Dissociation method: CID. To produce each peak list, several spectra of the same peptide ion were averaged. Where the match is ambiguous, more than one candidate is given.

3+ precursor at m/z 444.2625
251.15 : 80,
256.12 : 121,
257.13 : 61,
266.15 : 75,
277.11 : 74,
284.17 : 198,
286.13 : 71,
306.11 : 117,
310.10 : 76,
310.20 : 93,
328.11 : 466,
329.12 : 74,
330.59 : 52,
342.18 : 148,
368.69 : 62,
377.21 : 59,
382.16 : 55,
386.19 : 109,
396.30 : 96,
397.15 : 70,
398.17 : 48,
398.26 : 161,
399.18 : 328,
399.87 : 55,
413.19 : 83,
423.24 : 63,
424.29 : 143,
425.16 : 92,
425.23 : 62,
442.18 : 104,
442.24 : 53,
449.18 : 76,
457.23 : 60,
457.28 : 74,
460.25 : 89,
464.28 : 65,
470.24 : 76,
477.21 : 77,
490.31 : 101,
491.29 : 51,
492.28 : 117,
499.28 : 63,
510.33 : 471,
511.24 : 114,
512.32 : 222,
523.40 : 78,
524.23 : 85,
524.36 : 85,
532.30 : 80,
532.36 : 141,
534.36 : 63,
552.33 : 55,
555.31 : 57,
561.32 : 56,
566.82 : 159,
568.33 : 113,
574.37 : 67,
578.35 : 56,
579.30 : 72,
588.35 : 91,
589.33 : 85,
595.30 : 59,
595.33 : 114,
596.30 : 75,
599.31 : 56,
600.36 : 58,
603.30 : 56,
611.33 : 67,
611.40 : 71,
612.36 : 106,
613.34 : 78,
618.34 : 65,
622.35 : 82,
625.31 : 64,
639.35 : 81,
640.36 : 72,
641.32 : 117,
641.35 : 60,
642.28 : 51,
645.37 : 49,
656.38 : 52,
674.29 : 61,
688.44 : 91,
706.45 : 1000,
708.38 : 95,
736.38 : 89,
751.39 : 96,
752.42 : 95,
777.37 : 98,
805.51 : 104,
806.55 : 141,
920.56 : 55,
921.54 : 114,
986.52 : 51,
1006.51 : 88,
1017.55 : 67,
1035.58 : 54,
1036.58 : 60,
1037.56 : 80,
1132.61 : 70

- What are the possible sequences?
  #1 VVPDDVPVLLHK | 99%

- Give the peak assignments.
  y6 706.45
y4 510.33
internal PDD 328.11
y2 284.17
y10²⁺ 566.82
y7 805.51
internal PVL 310.20
internal PDDVP 524.23
internal PDD iso1 329.12
y10 1132.61
y9-H2O 1017.55
b6 625.31
y9 iso1 1036.58
y8 920.56
y9 1035.58

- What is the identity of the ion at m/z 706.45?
  That's y6 at m/z 706.45, in other words the last 6 residues (PVLLHK), charge 1+.

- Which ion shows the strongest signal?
  m/z 706.45 is identified as y6, representing the last 6 residues (PVLLHK), charge 1+.

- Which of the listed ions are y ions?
  y2, y4, y6, y7, y8, y9 and y10.

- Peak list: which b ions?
  b6.